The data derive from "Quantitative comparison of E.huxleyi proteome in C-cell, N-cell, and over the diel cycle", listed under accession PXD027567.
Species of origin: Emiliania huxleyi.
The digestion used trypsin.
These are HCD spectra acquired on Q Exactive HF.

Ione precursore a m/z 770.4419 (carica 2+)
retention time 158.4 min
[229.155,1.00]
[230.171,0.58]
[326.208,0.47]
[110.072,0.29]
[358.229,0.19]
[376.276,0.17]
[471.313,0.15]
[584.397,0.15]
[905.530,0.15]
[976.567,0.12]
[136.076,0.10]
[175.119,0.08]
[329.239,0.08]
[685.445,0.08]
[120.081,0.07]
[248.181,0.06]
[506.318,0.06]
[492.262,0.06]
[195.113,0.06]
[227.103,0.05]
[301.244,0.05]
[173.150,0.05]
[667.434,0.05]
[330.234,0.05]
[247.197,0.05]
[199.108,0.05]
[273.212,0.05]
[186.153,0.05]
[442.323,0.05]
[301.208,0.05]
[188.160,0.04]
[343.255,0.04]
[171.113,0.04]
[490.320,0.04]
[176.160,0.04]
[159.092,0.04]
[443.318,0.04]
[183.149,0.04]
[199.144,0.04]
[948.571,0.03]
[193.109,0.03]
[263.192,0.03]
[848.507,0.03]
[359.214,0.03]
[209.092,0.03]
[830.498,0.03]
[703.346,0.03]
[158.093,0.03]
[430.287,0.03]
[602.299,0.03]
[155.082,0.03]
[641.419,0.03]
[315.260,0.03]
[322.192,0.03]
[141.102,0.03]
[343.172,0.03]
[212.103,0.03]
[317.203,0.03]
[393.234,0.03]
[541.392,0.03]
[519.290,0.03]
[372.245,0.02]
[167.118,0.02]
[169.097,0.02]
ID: [TMT6plex]-QLLTYGAHTPPL (very high, 99%)
Modified residues: a TMT 6/10/11-plex tag on the N-terminus; Precursor mass error: +2.1 ppm; Explained intensity: 67%; Bond coverage: 9 of 11; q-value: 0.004; Protein: Mitochondrial processing peptidase (EMIHUDRAFT_443369, R1F0W9); Taxon: Emiliania huxleyi; Precursor neutral mass: 1538.869 Da; Termini: one end was not made by the enzyme; Order not shown by the fragments: H8-T9, P11-L12
Fragment assignments: y2 (229.16); y3 (326.21); b1 (358.23); b2 (471.31); b3 (584.40); b4 (685.45); b5 (848.51); b6 (905.53); b7 (976.57); b4-H2O (667.43); b5-H2O (830.50); a1 (330.23); a2 (443.32); a7 (948.57); int PP-CO (167.12); int TP-CO (171.11); int PP (195.11); int TP (199.11); immonium H (110.07); immonium Y (136.08); cleaved tag (230.17)